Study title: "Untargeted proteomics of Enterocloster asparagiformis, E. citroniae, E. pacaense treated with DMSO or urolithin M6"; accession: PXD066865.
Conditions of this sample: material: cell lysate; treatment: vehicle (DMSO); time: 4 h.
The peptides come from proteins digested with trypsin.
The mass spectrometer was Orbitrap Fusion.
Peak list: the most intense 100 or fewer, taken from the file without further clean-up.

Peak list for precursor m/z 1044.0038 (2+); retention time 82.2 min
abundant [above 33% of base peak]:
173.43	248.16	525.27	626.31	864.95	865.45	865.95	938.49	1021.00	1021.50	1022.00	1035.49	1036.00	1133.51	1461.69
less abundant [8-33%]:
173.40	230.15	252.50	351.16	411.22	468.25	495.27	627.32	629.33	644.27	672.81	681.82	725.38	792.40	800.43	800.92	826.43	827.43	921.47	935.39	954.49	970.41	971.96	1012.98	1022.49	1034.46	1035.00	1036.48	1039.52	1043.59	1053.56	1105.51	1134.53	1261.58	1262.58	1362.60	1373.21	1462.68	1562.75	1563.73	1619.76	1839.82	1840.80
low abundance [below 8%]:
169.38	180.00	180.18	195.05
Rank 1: AGS[Formyl]DERYQVVQTVTGGYTK
ID confidence: 50%
Also possible: [Formyl]-AGSDERYQVVQTVTGGYTK 35%
Too few site-determining ions to place the modification firmly.
Protein match: Glucan-binding YG repeat protein (ABID13_002364, A0ABV2FXG7)
Organism: Enterocloster citroniae
Peak assignments, assuming the first: 248.16 y2, 411.22 y3, 468.25 y4, 525.27 y5, 626.31 y6, 725.38 y7, 826.43 y8, 954.49 y9, 1053.56 y10, 800.43 y14(2+), 864.95 y15(2+), 644.27 b6, 935.39 b8, 1034.46 b9, 1133.51 b10, 1261.58 b11, 681.82 b12(2+), 1461.69 b13, 1562.75 b14, 1619.76 b15, 230.15 y2-18, 672.81 b12-18(2+), 1035.00 parent-18(2+), 1035.49 parent-17(2+), 627.32 y6 13C, 800.92 y14(2+) 13C, 827.43 y8 13C, 865.45 y15(2+) 13C, 865.95 y15(2+) 13C2, 1036.00 parent-17(2+) 13C, 1262.58 b11 13C